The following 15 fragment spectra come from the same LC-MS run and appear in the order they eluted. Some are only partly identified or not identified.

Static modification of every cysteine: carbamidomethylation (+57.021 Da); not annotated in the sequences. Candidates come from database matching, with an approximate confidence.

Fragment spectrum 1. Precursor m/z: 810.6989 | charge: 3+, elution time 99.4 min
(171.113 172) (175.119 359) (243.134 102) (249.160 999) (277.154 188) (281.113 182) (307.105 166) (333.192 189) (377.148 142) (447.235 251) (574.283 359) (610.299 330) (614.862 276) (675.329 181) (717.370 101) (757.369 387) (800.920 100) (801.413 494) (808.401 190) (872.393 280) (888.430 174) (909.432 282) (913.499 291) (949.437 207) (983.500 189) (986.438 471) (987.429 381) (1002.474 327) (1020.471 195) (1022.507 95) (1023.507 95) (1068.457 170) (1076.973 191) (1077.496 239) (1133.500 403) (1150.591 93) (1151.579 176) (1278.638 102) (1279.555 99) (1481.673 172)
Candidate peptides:
#1 LYNNDKNSPSYFNDFYNWK via the M+1 peak | very high, 99%
Source protein: Phytanoyl-CoA dioxygenase (NEMVEDRAFT_v1g238308, A7RHI1) | Precursor neutral mass: 2429.075 Da (M+1 peak)
Annotation: 333.192 is y2; 447.235 is y3; 610.299 is y4; 757.369 is y5; 872.393 is y6; 986.438 is y7; 1076.973 is y17²⁺; 277.154 is b2; 949.437 is b8; 1068.457 is y17-NH3²⁺; 1279.555 is b11-NH3; 249.160 is a2; 377.148 is internal FND

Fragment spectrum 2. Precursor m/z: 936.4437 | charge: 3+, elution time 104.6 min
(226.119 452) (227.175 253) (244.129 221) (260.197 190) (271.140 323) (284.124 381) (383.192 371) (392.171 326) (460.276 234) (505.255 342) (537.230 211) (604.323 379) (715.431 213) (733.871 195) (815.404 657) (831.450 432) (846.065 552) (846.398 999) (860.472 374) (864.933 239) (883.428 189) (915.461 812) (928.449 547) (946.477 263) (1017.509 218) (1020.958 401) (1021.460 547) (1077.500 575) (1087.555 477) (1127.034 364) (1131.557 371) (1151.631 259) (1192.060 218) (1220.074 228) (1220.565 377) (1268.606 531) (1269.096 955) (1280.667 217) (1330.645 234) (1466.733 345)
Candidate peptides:
#1 VGNPGEVICDFTEEKNADQVVLGCR via the M+1 peak | very high, 99%
Source protein: UspA domain-containing protein (NEMVEDRAFT_v1g237392, A7SNQ5) | Precursor neutral mass: 2806.309 Da (M+1 peak)
Annotation: 392.171 is y3; 505.255 is y4; 604.323 is y5; 831.450 is y7; 946.477 is y8; 1017.509 is y9; 1131.557 is y10; 883.428 is y15²⁺; 1020.958 is y17²⁺; 1077.500 is y18²⁺; 1127.034 is y19²⁺; 1220.074 is y21²⁺; 846.065 is y22³⁺; 271.140 is b3; 537.230 is b6-NH3; 284.124 is internal PGE; 383.192 is internal PGEV; 846.398 is y22³⁺ 13C; 1021.460 is y17²⁺ 13C; 1220.565 is y21²⁺ 13C

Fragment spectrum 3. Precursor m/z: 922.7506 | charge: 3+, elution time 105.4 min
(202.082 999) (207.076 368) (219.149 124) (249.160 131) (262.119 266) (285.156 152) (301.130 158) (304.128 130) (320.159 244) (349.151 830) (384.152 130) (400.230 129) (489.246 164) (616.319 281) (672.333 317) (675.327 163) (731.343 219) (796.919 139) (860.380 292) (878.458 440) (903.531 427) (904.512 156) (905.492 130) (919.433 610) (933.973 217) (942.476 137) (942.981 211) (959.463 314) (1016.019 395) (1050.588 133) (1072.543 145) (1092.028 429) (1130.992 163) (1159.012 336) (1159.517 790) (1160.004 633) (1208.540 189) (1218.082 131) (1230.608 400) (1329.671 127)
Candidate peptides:
#1 SNFVGCFDPNCHVASIVEDAANNAR via the M+2 peak | high, 90%
Source protein: Protein-serine/threonine kinase (NEMVEDRAFT_v1g232588, A7S223) | Precursor neutral mass: 2765.230 Da (M+2 peak)
Annotation: 616.319 is y6; 731.343 is y7; 860.380 is y8; 959.463 is y9; 1072.543 is y10; 1230.608 is y12; 1329.671 is y13; 919.433 is y17²⁺; 1159.012 is y21²⁺; 1208.540 is y22²⁺; 202.082 is b2; 349.151 is b3; 262.119 is internal NF; 1159.517 is y21²⁺ 13C

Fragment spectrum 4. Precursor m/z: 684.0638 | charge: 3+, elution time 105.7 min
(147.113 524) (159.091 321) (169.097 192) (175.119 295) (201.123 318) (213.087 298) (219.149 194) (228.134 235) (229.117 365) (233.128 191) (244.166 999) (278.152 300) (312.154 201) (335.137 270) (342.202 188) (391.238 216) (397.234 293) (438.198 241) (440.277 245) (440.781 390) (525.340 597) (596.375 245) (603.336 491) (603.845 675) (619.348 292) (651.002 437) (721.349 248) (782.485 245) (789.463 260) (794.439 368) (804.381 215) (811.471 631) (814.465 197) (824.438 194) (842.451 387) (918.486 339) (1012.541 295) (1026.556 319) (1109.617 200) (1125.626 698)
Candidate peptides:
#1 LKIGPFASPDVIQSAPALPK via the M+1 peak | high, 90%
Source protein: acetate--CoA ligase (NEMVEDRAFT_v1g184779, A7S2B4) | Precursor neutral mass: 2049.170 Da (M+1 peak)
Annotation: 147.113 is y1; 244.166 is y2; 525.340 is y5; 596.375 is y6; 342.202 is y7²⁺; 811.471 is y8; 603.336 is y18³⁺; 1026.556 is b10; 1125.626 is b11; 794.439 is y8-NH3; 397.234 is y8-H2O²⁺; 312.154 is internal PDV

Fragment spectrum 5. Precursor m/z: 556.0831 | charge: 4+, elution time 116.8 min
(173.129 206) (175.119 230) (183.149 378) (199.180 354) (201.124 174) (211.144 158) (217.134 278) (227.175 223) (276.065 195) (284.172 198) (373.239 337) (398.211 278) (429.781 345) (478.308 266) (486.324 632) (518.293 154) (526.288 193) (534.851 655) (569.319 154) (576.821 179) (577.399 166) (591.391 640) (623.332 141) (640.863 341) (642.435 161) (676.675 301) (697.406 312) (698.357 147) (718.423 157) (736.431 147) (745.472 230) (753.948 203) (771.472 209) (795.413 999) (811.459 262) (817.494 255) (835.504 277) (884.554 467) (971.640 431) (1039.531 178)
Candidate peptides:
#1 KGVPILHIIPIPFPEVWHK via the M+1 peak | very high, 99%
Source protein: Glutaminyl-peptide cyclotransferase (NEMVEDRAFT_v1g12286, A7SRT3) | Precursor neutral mass: 2220.303 Da (M+1 peak)
Annotation: 284.172 is y2; 569.319 is y4; 698.357 is y5; 795.413 is y6; 398.211 is y6²⁺; 1039.531 is y8; 745.472 is b7; 373.239 is b7²⁺; 429.781 is b8²⁺; 971.640 is b9; 486.324 is b9²⁺; 534.851 is b10²⁺; 591.391 is b11²⁺; 817.494 is b15-H2O²⁺; 183.149 is internal PI-CO; 199.180 is internal IL-CO; 211.144 is internal PI; 227.175 is internal IL

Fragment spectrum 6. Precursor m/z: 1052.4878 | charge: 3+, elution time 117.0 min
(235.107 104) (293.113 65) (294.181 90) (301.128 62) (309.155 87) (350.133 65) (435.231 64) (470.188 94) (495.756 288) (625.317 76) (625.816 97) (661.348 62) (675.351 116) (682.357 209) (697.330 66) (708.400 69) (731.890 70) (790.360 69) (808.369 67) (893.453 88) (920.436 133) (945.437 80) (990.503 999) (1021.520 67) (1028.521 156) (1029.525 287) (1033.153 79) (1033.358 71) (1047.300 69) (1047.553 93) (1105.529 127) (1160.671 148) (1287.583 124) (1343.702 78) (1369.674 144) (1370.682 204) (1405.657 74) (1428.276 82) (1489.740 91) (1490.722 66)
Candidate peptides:
#1 YAAPPQDETNTVYEGINWDPPNPYQFK via the M+1 peak | high, 90%
Source protein: 1,4-alpha-glucan branching enzyme (NEMVEDRAFT_v1g165393, A7S1S6) | Precursor neutral mass: 3154.442 Da (M+1 peak)
Annotation: 294.181 is y2; 682.357 is y5; 893.453 is y7; 990.503 is y8; 495.756 is y8²⁺; 1105.529 is y9; 1405.657 is y11; 235.107 is b2; 1287.583 is b12; 293.113 is internal YE; 301.128 is internal NW; 309.155 is internal PPN; 350.133 is internal YEG; 470.188 is internal PQDE; 697.330 is internal PPNPYQ

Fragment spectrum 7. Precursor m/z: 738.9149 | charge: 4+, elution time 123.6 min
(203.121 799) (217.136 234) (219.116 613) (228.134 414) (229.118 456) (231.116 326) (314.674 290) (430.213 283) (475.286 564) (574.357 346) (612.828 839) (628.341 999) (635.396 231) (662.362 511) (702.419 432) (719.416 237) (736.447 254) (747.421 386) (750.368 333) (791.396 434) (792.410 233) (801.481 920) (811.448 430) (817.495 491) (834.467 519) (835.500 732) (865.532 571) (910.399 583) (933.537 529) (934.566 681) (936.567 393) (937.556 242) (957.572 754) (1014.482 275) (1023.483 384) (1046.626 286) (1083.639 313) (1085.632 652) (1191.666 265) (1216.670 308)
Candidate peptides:
#1 FGNPARPINSVAVLGAGLMGAGVVQVSLQK via the M+2 peak | high, 90%
Source protein: enoyl-CoA hydratase (NEMVEDRAFT_v1g189124, A7SF39) | Precursor neutral mass: 2951.630 Da (M+2 peak)
Annotation: 475.286 is y4; 574.357 is y5; 702.419 is y6; 801.481 is y7; 957.572 is y9; 1085.632 is y11; 1216.670 is y12; 612.828 is b12²⁺; 662.362 is b13²⁺; 747.421 is b15²⁺; 811.448 is b17²⁺; 228.134 is internal AGV

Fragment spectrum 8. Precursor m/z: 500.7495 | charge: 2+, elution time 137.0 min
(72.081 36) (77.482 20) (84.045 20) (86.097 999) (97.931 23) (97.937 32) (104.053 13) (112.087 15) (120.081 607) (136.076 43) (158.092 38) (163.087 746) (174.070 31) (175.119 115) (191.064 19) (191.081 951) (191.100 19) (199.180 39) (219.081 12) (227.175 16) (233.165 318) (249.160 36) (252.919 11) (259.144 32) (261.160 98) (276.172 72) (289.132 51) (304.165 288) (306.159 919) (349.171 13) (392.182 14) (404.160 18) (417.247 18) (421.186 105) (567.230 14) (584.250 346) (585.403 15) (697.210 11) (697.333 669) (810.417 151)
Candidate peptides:
#1 (+43.01)-FILYDMR | high, 90%
Source protein: ADF-H domain-containing protein (NEMVEDRAFT_v1g236760, A7RYS8) | Precursor neutral mass: 999.484 Da
Annotation: 175.119 is y1; 306.159 is y2; 421.186 is y3; 584.250 is y4; 697.333 is y5; 349.171 is y5²⁺; 810.417 is y6; 191.081 is b1; 304.165 is b2; 417.247 is b3; 158.092 is y1-NH3; 289.132 is y2-NH3; 404.160 is y3-NH3; 163.087 is a1; 276.172 is a2; 199.180 is internal IL-CO; 227.175 is internal IL; 392.182 is internal LYD; 86.097 is immonium L/I; 104.053 is immonium M; 112.087 is immonium R-NH3; 120.081 is immonium F; 136.076 is immonium Y

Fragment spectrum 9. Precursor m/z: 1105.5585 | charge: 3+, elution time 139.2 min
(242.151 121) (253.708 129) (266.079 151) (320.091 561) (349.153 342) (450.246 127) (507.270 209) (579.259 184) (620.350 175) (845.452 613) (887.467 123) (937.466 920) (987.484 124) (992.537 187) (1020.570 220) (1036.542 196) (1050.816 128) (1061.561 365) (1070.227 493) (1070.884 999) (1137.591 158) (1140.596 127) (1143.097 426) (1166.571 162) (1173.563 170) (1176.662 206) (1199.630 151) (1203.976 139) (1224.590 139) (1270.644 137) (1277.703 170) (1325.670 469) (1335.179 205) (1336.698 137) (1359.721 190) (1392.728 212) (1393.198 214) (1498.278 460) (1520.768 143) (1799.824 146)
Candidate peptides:
#1 M(+15.99)GDPLDDGVIYGPLHNEQAVAIYLNAIEAAK via the M+1 peak | high, 90%
Precursor neutral mass: 3313.654 Da (M+1 peak)
Annotation: 992.537 is y9; 1176.662 is y11; 1061.561 is y20²⁺; 1143.097 is y21²⁺; 1199.630 is y22²⁺; 1277.703 is y24²⁺; 1335.179 is y25²⁺; 1392.728 is y26²⁺; 320.091 is b3; 242.151 is internal AVA

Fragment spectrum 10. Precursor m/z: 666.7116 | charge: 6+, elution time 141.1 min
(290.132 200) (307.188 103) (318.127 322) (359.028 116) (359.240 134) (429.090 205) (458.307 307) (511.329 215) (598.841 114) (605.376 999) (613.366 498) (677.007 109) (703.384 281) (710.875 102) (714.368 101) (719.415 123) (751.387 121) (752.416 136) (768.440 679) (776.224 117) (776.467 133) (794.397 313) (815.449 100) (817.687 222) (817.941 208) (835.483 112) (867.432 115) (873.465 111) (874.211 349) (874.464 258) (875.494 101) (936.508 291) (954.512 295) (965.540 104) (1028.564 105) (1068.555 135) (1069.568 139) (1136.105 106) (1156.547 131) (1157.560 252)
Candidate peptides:
#1 AGSKRPLLVVPPGAHFTEAWSAAVLGALHALYVPIEVR via the M+2 peak | low, 60%
Precursor neutral mass: 3994.226 Da (M+2 peak)
Annotation: 613.366 is y5; 307.188 is y5²⁺; 875.494 is y7; 598.841 is y10²⁺; 719.415 is y13²⁺; 511.329 is b10²⁺

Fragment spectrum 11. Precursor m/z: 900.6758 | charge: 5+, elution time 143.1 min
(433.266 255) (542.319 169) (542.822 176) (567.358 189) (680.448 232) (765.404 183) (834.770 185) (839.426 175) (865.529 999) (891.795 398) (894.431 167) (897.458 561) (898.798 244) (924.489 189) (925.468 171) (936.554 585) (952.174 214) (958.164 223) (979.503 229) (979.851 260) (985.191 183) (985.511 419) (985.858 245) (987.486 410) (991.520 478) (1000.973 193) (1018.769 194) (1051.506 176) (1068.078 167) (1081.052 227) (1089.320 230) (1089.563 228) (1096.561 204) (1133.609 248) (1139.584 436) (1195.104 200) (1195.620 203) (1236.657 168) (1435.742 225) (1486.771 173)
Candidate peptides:
#1 QAGSIRYIFVNWKMVEVLAEEAHVVTPMSEFAGQIHAIVK via the M+1 peak | low, 60%
Precursor neutral mass: 4498.343 Da (M+1 peak)
Annotation: 567.358 is y5; 680.448 is y6; 865.529 is y8; 433.266 is y8²⁺; 936.554 is y9; 542.319 is y10²⁺; 1435.742 is b12; 1068.078 is b18²⁺; 924.489 is b24³⁺; 839.426 is b14-NH3²⁺; 542.822 is y10²⁺ 13C

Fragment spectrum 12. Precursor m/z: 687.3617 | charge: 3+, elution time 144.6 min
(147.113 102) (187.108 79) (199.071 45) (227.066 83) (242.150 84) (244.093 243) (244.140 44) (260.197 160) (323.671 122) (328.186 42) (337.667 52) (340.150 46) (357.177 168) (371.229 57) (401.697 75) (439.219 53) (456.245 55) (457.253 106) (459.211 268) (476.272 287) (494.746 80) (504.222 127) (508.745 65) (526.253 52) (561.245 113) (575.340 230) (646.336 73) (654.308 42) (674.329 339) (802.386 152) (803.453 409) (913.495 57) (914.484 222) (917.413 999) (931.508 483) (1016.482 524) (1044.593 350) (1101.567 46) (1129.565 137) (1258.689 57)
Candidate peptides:
#1 ARM(+15.99)EGLQDVIQDIVSEIK | very high, 99%
Source protein: Vitellogenin (NEMVEDRAFT_v1g205229, A7S177) | Precursor neutral mass: 2059.063 Da
Annotation: 147.113 is y1; 260.197 is y2; 476.272 is y4; 575.340 is y5; 803.453 is y7; 931.508 is y8; 1044.593 is y9; 1258.689 is y11; 504.222 is b4; 561.245 is b5; 674.329 is b6; 337.667 is b6²⁺; 802.386 is b7; 401.697 is b7²⁺; 917.413 is b8; 459.211 is b8²⁺; 1016.482 is b9; 508.745 is b9²⁺; 1129.565 is b10; 371.229 is y3-H2O; 913.495 is y8-H2O; 914.484 is y8-NH3; 457.253 is y8-H2O²⁺; 646.336 is a6; 1101.567 is a10; 187.108 is internal VS; 242.150 is internal LQ; 244.093 is internal QD; 328.186 is internal DVI; 357.177 is internal LQD; 456.245 is internal LQDV

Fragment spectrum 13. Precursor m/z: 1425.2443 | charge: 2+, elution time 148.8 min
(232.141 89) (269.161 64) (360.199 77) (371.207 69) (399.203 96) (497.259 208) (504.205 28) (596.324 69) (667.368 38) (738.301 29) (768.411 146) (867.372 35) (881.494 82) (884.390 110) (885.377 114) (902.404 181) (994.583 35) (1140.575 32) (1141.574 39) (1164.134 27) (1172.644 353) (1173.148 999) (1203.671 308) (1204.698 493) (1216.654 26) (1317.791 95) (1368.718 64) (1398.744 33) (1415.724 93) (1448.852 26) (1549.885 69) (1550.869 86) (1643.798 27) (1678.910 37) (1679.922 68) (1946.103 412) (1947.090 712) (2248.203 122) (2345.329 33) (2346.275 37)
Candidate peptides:
#1 NSTNSPPGFPGLETMLPLLLTAVHQGR via the M+2 peak | very high, 99%
Precursor neutral mass: 2848.474 Da (M+2 peak)
Annotation: 232.141 is y2; 360.199 is y3; 497.259 is y4; 596.324 is y5; 667.368 is y6; 768.411 is y7; 881.494 is y8; 994.583 is y9; 1204.698 is y11; 1317.791 is y12; 1448.852 is y13; 1549.885 is y14; 1678.910 is y15; 1946.103 is y18; 1172.644 is y22²⁺; 504.205 is b5; 902.404 is b9; 1643.798 is b16; 1164.134 is y22-NH3²⁺; 738.301 is b8-NH3; 884.390 is b9-H2O; 885.377 is b9-NH3; 1415.724 is precursor-NH3²⁺; 399.203 is internal PPGF; 1173.148 is y22²⁺ 13C; 1679.922 is y15 13C

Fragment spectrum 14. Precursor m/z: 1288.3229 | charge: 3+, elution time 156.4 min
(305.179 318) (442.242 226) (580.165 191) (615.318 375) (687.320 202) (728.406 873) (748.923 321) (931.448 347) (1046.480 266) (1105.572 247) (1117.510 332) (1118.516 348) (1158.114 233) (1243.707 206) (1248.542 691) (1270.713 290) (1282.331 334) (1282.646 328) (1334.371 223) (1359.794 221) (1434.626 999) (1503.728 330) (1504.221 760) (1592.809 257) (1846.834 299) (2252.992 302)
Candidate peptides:
#1 LMLQEIKPSTIIEIGTFTGGNALWMADLMMNHGTK via the M+1 peak | high, 90%
Source protein: G-protein coupled receptors family 1 profile domain-containing protein (NEMVEDRAFT_v1g241447, A7RXX4) | Precursor neutral mass: 3861.947 Da (M+1 peak)
Annotation: 305.179 is y3; 442.242 is y4; 687.320 is y6; 931.448 is y8; 1046.480 is y9; 1117.510 is y10; 1248.542 is y11; 1434.626 is y12; 1846.834 is y17; 2252.992 is y21; 1503.728 is y28²⁺; 615.318 is b5; 728.406 is b6; 748.923 is b13²⁺; 1158.114 is b22²⁺; 1118.516 is y21-NH3²⁺; 1282.331 is precursor-NH3³⁺; 1504.221 is y28²⁺ 13C

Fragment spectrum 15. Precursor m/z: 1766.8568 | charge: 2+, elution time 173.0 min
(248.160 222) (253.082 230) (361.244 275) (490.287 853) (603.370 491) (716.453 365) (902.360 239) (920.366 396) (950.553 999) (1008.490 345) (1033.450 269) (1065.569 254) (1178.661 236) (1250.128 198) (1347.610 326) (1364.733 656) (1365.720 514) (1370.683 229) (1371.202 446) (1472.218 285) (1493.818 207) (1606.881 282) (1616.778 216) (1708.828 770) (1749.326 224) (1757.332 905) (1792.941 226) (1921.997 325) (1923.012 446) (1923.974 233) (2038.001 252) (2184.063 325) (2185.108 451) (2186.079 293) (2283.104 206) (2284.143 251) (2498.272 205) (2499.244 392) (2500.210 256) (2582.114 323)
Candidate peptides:
#1 DALGMTSDEISQVFDEWNKGELDSFLIEITK via the M+2 peak | high, 85%
#2 DALGMTSDEISQ(+0.98)VFDEWNKGELDSFLIEITK via the M+1 peak | very low, 10%
Precursor neutral mass: 3531.699 Da (M+2 peak)
Annotation (first sequence): 248.160 is y2; 361.244 is y3; 490.287 is y4; 603.370 is y5; 716.453 is y6; 950.553 is y8; 1065.569 is y9; 1178.661 is y10; 1364.733 is y12; 1606.881 is y14; 1792.941 is y15; 1921.997 is y16; 2184.063 is y18; 2498.272 is y21; 1370.683 is y23²⁺; 920.366 is b9; 1033.450 is b10; 1347.610 is b13; 902.360 is b9-H2O; 1757.332 is precursor-NH3²⁺; 1923.012 is y16 13C

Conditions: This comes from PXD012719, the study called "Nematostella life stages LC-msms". The biological material was derived from Nematostella vectensis. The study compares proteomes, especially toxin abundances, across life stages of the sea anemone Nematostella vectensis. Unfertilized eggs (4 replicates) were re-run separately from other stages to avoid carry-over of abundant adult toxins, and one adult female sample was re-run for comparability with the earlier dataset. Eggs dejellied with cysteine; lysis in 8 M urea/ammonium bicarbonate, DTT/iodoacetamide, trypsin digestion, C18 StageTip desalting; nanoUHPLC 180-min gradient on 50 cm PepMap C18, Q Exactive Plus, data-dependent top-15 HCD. The digest was prepared with trypsin. Fragmentation type: HCD.